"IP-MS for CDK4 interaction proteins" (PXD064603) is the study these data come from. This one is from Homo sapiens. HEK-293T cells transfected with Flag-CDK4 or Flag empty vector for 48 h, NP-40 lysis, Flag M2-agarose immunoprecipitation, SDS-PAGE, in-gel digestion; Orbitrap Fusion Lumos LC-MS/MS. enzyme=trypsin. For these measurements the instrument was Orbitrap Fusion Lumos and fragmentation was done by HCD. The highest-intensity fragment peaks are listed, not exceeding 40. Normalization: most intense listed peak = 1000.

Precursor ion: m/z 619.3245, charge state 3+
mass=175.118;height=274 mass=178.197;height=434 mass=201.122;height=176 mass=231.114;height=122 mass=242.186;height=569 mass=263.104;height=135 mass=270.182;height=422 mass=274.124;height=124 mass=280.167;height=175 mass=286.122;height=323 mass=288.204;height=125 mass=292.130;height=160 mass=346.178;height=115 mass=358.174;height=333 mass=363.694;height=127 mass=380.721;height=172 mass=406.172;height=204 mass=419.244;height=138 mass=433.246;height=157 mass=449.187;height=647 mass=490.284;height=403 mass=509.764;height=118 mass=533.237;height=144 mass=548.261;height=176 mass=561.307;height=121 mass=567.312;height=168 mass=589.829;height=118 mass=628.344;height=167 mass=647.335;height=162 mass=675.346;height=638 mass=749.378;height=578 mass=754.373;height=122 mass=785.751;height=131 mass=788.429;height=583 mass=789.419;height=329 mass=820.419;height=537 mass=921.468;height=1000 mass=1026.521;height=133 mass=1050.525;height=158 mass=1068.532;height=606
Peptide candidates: {"[Carbamidomethyl]-LVYQNIFTAMQAMIR": "moderate, 75%", "anything else": "very low, 25%"}
Precursor neutral mass: 1854.952 Da
Identified fragments: 175.118 [y1], 242.186 [a2], 270.182 [b2], 288.204 [y2], 292.130 [internal YQ], 406.172 [internal YQN], 419.244 [y3], 433.246 [b3], 490.284 [y4], 561.307 [b4], 675.346 [b5], 749.378 [y6], 788.429 [b6], 820.419 [y7], 921.468 [y8], 1050.525 [y9-18], 1068.532 [y9]